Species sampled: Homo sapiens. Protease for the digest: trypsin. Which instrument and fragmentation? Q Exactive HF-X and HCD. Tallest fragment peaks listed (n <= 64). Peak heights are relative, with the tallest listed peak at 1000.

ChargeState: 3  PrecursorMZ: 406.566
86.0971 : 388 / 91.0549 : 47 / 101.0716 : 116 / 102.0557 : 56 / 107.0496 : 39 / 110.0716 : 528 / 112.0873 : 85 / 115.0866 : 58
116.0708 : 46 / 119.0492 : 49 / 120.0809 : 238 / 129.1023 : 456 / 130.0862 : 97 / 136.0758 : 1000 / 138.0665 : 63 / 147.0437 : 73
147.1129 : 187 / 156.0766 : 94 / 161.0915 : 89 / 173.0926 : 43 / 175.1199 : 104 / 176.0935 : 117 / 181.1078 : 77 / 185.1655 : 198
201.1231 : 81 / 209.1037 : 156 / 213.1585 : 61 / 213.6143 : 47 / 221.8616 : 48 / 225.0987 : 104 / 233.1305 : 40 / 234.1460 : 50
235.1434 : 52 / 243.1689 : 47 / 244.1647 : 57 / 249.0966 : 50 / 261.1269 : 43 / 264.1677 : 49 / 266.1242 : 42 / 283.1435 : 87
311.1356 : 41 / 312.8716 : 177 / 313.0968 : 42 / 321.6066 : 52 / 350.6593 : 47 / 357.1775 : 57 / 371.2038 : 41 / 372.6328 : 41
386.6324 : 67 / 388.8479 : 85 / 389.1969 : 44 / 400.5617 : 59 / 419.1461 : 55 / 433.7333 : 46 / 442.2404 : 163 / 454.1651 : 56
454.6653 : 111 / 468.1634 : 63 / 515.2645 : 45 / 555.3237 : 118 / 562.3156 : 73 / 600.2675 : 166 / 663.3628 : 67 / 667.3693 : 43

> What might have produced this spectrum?
  VRDALTAEKSK | near certain

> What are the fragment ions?
86.0971: imm(L/I), 102.0557: imm(E), 112.0873: imm(R-NH3), 120.0809: b2-NH3^2, 129.1023: y1-H2O, 130.0862: y1-NH3, 147.1129: y1, 234.1460: y2, 371.2038: b3, 400.5617: precursor-H2O^3, 442.2404: b4, 555.3237: b5, 562.3156: y5, 663.3628: y6

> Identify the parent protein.
Calcyclin-binding protein (CACYBP, Q9HB71), residues 25 to 35.

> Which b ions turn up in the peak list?
b3, b4 and b5.